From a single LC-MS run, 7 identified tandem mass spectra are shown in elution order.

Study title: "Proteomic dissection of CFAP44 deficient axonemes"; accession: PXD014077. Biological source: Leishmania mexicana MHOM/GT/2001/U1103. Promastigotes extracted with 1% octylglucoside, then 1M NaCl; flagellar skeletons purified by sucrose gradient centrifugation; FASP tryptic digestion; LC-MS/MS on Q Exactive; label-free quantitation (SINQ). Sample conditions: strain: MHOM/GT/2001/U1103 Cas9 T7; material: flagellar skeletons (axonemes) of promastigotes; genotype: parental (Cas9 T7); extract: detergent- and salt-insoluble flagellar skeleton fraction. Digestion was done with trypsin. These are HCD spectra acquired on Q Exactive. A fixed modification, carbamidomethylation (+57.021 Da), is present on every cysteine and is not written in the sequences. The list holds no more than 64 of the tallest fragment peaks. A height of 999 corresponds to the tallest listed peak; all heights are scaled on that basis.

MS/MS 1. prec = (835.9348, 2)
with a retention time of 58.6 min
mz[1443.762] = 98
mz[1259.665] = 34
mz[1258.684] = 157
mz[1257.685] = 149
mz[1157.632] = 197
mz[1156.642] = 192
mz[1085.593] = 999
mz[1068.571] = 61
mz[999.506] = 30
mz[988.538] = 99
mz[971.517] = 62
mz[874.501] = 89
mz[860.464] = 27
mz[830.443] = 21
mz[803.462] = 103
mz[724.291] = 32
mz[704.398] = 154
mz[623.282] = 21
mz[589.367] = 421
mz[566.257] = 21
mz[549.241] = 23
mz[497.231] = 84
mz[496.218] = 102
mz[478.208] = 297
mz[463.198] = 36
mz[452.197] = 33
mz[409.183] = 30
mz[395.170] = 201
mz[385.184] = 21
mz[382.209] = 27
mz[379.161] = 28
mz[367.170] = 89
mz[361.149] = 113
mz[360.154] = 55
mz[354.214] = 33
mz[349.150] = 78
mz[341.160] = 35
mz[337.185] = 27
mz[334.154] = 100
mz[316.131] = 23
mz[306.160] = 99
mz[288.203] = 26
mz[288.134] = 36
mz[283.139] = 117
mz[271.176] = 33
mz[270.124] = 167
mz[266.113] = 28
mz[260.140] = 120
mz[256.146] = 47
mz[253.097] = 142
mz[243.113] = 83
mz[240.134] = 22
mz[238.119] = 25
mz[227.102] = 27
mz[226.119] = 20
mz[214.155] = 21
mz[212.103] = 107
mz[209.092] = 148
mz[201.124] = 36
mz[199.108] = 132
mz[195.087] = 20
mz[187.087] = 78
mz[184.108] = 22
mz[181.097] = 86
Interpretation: EPWTAPNAVDSTLLR picked at isotope +1 (0.99)
PTMs: none | Elemental formula: C74H116N20O24 | Source protein: Uncharacterized protein (LMXM_28_1180, E9AZT7)
Fragment annotation: 184.11 (int(PN-CO)), 199.11 (a2), 209.09 (b2-H2O), 212.10 (int(PN)), 227.10 (b2), 260.14 (int(WT-CO)), 270.12 (int(WT-H2O)), 271.18 (y2-NH3), 283.14 (int(APN)), 288.13 (int(WT)), 288.20 (y2), 382.21 (int(PNAV)), 385.18 (a3), 395.17 (b3-H2O), 496.22 (b4-H2O), 589.37 (y5), 704.40 (y6), 803.46 (y7), 874.50 (y8), 971.52 (y9-NH3), 988.54 (y9), 1068.57 (y10-NH3), 1085.59 (y10), 1156.64 (y11), 1257.69 (y12), 1258.68 (y12 iso1), 1443.76 (y13)

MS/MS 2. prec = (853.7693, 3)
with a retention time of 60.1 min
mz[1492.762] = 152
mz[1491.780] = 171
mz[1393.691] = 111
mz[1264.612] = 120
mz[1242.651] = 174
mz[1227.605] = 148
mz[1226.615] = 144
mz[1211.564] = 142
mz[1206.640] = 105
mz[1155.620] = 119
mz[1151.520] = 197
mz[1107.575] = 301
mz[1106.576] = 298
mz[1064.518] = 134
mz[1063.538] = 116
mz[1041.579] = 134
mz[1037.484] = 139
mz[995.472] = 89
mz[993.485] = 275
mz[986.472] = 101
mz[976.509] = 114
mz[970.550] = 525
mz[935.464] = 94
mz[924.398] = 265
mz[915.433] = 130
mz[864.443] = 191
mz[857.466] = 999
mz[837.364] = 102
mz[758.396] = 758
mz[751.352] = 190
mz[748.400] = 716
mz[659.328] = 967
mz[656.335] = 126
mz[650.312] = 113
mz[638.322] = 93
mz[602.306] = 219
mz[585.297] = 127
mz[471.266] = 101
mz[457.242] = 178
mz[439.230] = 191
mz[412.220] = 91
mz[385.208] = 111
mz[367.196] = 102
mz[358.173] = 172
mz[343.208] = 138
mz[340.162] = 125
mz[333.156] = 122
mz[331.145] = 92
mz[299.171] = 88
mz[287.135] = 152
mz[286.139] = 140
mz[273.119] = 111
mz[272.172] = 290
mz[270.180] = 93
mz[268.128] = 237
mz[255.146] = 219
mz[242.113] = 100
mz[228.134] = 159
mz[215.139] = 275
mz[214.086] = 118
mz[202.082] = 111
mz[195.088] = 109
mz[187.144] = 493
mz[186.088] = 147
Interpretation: ATGGAVQAMQATSAASNAIVVGMQAPR picked at isotope +1 (0.99)
PTMs: none | Elemental formula: C105H180N34O36S2 | Source protein: Uncharacterized protein (LMXM_11_1030, E9ANP7)
Fragment annotation: 186.09 (int(NA)), 202.08 (int(SN)), 228.13 (int(VQ)), 255.15 (y2-NH3), 272.17 (y2), 273.12 (int(ASN)), 287.14 (b4), 299.17 (int(AVQ)), 331.15 (int(QAM)), 340.16 (b5-H2O), 343.21 (y3), 358.17 (b5), 439.23 (b6-H2O), 457.24 (b6), 471.27 (y4), 585.30 (b7), 602.31 (y5), 638.32 (b8-H2O), 656.34 (b8), 659.33 (y6), 758.40 (y7), 857.47 (y8), 915.43 (b10), 970.55 (y9), 986.47 (b11), 1041.58 (y10), 1155.62 (y11), 1242.65 (y12)

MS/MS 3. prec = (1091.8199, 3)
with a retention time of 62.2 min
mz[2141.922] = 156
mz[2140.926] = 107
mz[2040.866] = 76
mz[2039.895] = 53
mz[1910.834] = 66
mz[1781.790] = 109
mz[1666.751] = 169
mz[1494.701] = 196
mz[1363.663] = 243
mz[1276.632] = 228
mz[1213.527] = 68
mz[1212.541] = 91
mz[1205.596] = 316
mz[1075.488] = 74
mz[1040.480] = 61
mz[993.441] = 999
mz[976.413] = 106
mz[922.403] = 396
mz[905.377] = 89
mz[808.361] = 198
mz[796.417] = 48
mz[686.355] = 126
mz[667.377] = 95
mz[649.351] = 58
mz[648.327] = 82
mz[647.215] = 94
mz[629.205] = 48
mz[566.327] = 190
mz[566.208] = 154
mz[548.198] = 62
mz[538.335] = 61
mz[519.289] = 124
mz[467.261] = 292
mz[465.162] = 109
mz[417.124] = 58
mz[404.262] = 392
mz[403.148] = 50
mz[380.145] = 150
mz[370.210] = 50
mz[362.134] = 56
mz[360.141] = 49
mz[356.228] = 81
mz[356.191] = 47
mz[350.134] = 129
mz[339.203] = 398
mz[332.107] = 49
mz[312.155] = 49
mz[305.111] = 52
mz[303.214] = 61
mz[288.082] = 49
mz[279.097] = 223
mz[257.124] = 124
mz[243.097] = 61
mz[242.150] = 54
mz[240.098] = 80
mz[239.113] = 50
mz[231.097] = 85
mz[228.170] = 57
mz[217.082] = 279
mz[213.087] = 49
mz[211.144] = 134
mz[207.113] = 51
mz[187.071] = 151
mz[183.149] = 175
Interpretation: DAYDTPLQQVTEEDGDMSALVANCEDTKR picked at isotope +2 (0.98)
PTMs: only the fixed ones | Elemental formula: C133H211N37O55S2 | Source protein: Uncharacterized protein (LMXM_19_1160, E9AS67)
Fragment annotation: 183.15 (int(PL-CO)), 187.07 (b2), 211.14 (int(PL)), 213.09 (int(TE-H2O)), 217.08 (int(DT)), 231.10 (int(TE)), 242.15 (int(LQ)), 257.12 (int(QQ)), 279.10 (int(YD)), 288.08 (int(DGD)), 303.21 (y2), 339.20 (int(PLQ)), 350.13 (b3), 356.19 (int(QQV)), 360.14 (int(TEE)), 362.13 (int(YDT-H2O)), 370.21 (int(LQQ)), 380.15 (int(YDT)), 404.26 (y3), 417.12 (int(EDGD)), 465.16 (b4), 467.26 (int(PLQQ)), 519.29 (y4), 548.20 (b5-H2O), 566.21 (b5), 566.33 (int(PLQQV)), 648.33 (y5), 667.38 (int(PLQQVT)), 808.36 (y6), 905.38 (y7-NH3), 922.40 (y7), 976.41 (y8-NH3), 993.44 (y8), 1075.49 (y9-NH3), 1205.60 (y10), 1276.63 (y11), 1363.66 (y12), 1494.70 (y13), 1666.75 (y15), 1781.79 (y16), 1910.83 (y17), 2140.93 (y19), 2141.92 (y19 iso1)

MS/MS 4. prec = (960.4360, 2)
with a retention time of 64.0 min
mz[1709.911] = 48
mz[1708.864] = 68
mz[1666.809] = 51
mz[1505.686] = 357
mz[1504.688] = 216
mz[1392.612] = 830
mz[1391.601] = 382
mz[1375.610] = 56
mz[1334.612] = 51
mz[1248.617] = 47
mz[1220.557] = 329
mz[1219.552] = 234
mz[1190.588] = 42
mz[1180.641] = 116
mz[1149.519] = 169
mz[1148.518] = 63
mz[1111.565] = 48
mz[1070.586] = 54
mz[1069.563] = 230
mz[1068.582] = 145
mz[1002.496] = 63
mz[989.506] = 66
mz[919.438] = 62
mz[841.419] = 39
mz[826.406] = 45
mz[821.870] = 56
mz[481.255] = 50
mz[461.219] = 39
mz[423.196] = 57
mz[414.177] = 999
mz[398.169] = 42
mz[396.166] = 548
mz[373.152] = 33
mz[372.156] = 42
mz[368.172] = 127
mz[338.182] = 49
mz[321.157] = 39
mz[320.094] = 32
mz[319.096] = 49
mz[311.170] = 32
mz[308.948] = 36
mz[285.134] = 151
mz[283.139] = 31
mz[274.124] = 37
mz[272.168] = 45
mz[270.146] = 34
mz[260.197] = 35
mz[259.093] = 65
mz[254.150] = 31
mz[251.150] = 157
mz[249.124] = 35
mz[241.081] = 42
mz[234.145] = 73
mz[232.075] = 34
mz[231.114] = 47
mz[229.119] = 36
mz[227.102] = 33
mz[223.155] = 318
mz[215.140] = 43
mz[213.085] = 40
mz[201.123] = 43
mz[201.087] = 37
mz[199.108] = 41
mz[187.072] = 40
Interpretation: EFHIGDACFSMATLYR picked at isotope +2 (0.90)
PTMs: only the fixed ones | Elemental formula: C85H124N22O25S2 | Source protein: C2 domain-containing protein (LMXM_33_2540, E9B545)
Fragment annotation: 249.12 (a2), 321.16 (y2-NH3), 338.18 (y2), 396.17 (b3-H2O), 414.18 (b3), 423.20 (int(HIGD)), 841.42 (y7), 1148.52 (y9), 1149.52 (y9 iso1), 1219.55 (y10), 1220.56 (y10 iso1), 1391.60 (y12), 1392.61 (y12 iso1), 1504.69 (y13), 1505.69 (y13 iso1)

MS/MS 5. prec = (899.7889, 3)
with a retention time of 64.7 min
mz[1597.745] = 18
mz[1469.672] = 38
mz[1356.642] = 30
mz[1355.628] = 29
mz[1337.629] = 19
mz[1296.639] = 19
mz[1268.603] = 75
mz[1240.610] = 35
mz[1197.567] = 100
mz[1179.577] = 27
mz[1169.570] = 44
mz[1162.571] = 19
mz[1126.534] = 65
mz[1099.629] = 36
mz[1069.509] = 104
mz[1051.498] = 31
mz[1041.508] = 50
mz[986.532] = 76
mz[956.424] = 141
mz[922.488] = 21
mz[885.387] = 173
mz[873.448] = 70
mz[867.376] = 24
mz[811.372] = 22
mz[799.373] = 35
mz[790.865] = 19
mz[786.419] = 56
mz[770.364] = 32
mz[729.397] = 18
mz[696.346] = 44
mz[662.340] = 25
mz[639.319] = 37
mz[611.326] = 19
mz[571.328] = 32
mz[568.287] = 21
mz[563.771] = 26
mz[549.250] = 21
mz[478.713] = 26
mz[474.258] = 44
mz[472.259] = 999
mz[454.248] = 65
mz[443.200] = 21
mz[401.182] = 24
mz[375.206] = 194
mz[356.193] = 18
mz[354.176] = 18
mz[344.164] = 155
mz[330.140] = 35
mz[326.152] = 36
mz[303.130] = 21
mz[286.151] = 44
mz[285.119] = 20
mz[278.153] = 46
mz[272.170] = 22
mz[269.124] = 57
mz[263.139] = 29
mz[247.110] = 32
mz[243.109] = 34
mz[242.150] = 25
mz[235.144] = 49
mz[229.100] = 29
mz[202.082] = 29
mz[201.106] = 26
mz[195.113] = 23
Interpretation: ERPANAMDALGAASNQLLSGSAVPPMK picked at isotope +1 (0.99)
PTMs: none | Elemental formula: C113H190N34O38S2 | Source protein: Flagellar radial spoke protein-like (LMXM_08_29_0660, E9AM12)
Fragment annotation: 195.11 (int(PP)), 201.11 (int(PM-CO)), 202.08 (int(SN)), 229.10 (int(PM)), 242.15 (int(QL)), 243.11 (int(NQ)), 269.12 (b2-NH3), 278.15 (y2), 286.15 (b2), 303.13 (int(SGSA)), 326.15 (int(PPM)), 330.14 (int(SNQ)), 354.18 (int(PANA)), 356.19 (y7-H2O^2), 375.21 (y3), 443.20 (b8^2), 454.25 (y4-H2O), 472.26 (y4), 478.71 (b9^2), 563.77 (b11^2), 568.29 (b5), 571.33 (y5), 611.33 (a6), 639.32 (b6), 729.40 (y7), 770.36 (b7), 786.42 (y8), 790.87 (b16-NH3^2), 799.37 (b16^2), 867.38 (b8-H2O), 873.45 (y9), 885.39 (b8), 956.42 (b9), 986.53 (y10), 1041.51 (a10), 1051.50 (b10-H2O), 1069.51 (b10), 1099.63 (y11), 1126.53 (b11), 1169.57 (a12), 1197.57 (b12), 1240.61 (a13), 1268.60 (b13), 1337.63 (b14-H2O), 1355.63 (b14), 1356.64 (b14 iso1), 1469.67 (b15), 1597.75 (b16)

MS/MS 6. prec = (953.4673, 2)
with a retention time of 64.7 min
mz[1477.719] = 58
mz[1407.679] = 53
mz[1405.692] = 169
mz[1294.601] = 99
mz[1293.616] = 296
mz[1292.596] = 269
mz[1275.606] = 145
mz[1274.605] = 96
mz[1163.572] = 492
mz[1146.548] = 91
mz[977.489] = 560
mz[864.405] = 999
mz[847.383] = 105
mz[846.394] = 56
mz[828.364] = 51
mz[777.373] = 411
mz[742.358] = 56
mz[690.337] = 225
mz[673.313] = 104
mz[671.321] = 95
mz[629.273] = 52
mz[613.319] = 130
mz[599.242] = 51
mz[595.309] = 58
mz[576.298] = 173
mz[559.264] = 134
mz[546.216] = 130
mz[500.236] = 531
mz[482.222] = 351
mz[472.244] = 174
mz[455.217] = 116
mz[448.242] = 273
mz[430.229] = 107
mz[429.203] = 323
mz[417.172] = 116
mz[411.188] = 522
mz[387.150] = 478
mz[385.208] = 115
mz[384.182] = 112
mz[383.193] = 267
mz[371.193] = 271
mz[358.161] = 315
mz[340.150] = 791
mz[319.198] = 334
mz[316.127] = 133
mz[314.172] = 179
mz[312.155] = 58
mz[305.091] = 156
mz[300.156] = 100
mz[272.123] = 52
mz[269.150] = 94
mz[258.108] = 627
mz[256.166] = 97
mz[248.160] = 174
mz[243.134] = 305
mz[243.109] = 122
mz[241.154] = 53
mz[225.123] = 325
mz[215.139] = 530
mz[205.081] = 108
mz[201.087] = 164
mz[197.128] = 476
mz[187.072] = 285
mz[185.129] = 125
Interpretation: EIDAALEWLSSNQEATK picked at isotope +1 (0.99)
PTMs: none | Elemental formula: C82H129N21O31
Fragment annotation: 185.13 (int(AL)), 187.07 (int(DA)), 201.09 (int(EA)), 215.14 (a2), 225.12 (b2-H2O), 243.11 (int(NQ)), 243.13 (b2), 248.16 (y2), 256.17 (int(AAL)), 258.11 (int(QE)), 300.16 (int(IDA)), 314.17 (int(ALE)), 316.13 (int(EW)), 319.20 (y3), 340.15 (b3-H2O), 358.16 (b3), 371.19 (int(IDAA)), 385.21 (int(AALE)), 411.19 (b4-H2O), 417.17 (int(SSNQ)), 429.20 (b4), 430.23 (y4-H2O), 448.24 (y4), 482.22 (b5-H2O), 500.24 (b5), 559.26 (y5-NH3), 576.30 (y5), 595.31 (b6-H2O), 613.32 (b6), 673.31 (y6-NH3), 690.34 (y6), 742.36 (b7), 777.37 (y7), 846.39 (y8-H2O), 847.38 (y8-NH3), 864.41 (y8), 977.49 (y9), 1146.55 (y10-NH3), 1163.57 (y10), 1274.61 (y11-H2O), 1275.61 (y11-H2O iso1), 1292.60 (y11), 1405.69 (y12)

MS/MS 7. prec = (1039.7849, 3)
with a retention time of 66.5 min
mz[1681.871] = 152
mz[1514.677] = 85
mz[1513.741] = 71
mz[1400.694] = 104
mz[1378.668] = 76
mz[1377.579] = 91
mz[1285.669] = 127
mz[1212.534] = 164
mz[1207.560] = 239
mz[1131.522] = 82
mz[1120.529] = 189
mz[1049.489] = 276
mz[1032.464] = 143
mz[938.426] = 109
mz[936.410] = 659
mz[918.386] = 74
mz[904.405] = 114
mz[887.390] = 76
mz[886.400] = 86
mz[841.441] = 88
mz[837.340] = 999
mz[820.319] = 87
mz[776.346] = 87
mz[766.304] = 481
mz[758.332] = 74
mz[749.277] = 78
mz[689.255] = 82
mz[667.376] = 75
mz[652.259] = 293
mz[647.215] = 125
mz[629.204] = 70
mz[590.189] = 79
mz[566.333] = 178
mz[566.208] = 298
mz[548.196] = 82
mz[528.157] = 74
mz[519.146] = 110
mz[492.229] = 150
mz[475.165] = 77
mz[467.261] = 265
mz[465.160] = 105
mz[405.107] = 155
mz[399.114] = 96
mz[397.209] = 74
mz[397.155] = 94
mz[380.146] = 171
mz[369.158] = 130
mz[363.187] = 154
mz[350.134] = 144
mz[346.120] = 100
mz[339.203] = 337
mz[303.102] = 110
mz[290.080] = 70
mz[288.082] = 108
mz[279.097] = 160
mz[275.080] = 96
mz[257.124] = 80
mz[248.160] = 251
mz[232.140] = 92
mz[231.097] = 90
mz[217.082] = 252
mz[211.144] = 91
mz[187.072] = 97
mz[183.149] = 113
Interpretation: DAYDTPLQQVTEEDGDMSALVANCEDTK picked at isotope +2 (0.99)
PTMs: only the fixed ones | Elemental formula: C127H199N33O54S2 | Source protein: Uncharacterized protein (LMXM_19_1160, E9AS67)
Fragment annotation: 183.15 (int(PL-CO)), 187.07 (b2), 211.14 (int(PL)), 217.08 (int(DT)), 231.10 (int(TE)), 248.16 (y2), 257.12 (int(QQ)), 275.08 (int(NC)), 279.10 (int(YD)), 288.08 (int(DGD)), 290.08 (int(CE)), 339.20 (int(PLQ)), 346.12 (int(ANC)), 350.13 (b3), 363.19 (y3), 380.15 (int(YDT)), 405.11 (int(CED)), 465.16 (b4), 467.26 (int(PLQQ)), 475.17 (int(TEED)), 492.23 (y4), 548.20 (b5-H2O), 566.21 (b5), 566.33 (int(PLQQV)), 652.26 (y5), 667.38 (int(PLQQVT)), 749.28 (y6-NH3), 758.33 (b7-H2O), 766.30 (y6), 776.35 (b7), 820.32 (y7-NH3), 837.34 (y7), 886.40 (b8-H2O), 904.41 (b8), 936.41 (y8), 1032.46 (b9), 1049.49 (y9), 1120.53 (y10), 1131.52 (b10), 1207.56 (y11)